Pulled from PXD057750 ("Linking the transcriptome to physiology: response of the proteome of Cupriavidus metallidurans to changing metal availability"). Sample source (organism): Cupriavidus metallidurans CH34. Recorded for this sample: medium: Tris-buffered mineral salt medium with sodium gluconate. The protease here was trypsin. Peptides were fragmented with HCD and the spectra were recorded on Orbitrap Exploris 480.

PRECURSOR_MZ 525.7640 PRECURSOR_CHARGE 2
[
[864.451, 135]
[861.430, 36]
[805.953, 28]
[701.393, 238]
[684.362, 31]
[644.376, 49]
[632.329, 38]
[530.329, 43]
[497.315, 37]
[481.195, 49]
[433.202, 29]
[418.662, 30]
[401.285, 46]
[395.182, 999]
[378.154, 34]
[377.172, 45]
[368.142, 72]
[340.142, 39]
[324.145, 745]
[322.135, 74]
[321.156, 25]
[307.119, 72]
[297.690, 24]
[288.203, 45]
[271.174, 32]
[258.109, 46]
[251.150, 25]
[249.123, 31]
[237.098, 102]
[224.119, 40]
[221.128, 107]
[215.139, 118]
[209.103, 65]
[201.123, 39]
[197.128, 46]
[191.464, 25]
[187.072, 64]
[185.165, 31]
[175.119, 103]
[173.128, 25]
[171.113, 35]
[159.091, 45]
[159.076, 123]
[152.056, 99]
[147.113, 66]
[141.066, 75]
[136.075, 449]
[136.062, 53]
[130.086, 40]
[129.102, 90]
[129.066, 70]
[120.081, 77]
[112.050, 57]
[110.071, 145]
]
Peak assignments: 136.075 -> imm Y | 701.393 -> y6 | 864.451 -> y7 | 159.076 -> a2 | 175.119 -> y1 | 322.135 -> a3 | 187.072 -> b2 | 644.376 -> y5 | 401.285 -> y3 | 288.203 -> y2 | 530.329 -> y4 | 271.174 -> y2-NH3 | 684.362 -> y6-NH3
Peptide: GEYGNELLR (high, 99%)
Precursor error: -0.7 ppm
Protein match: Response regulaotr, CheY family belongs to the phcBSRQ operon that regulates phcA (phcQ, Q1LJ54)
Position in protein: 67-75
Organism: Cupriavidus metallidurans
Precursor neutral mass: 1049.513 Da